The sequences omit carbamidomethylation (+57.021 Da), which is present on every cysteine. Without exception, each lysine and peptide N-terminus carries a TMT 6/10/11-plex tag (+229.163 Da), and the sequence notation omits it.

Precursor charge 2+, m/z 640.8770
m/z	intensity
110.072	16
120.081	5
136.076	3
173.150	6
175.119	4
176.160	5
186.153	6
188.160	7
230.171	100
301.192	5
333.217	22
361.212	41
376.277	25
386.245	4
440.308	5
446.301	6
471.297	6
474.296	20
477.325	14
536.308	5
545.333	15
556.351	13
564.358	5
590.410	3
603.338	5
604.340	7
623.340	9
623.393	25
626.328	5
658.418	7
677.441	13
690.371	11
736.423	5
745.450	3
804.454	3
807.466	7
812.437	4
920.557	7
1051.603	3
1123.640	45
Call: MLALSCK
Probability: 0.99
Monoisotopic mass: 1279.7398 Da
Mass error: -0.3 ppm
Explained intensity: 53%
Protein's organism: Homo sapiens
Ion assignments: 230.171 = cleaved tag | 333.217 = a1 | 361.212 = b1 | 376.277 = y1 | 446.301 = a2 | 474.296 = b2 | 536.308 = y2 | 545.333 = b3 | 623.340 = y3 | 658.418 = b4 | 736.423 = y4 | 745.450 = b5 | 807.466 = y5

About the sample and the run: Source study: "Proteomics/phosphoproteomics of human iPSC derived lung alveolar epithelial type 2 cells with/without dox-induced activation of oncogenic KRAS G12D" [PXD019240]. organism=Homo sapiens. The sample: strain: iPSC line with NKX2-1 GFP and SFTPC tdTomato reporters; material: iPSC-derived alveolar epithelial type 2 cells; genotype: doxycycline-inducible KRAS G12D in AAVS1; extract: whole proteome; tmt mix: doxycycline vs vehicle. The sample was digested using trypsin. Acquisition was done on Q Exactive HF-X. Processing: isotope clusters collapsed and converted to charge 1; other peaks left as measured.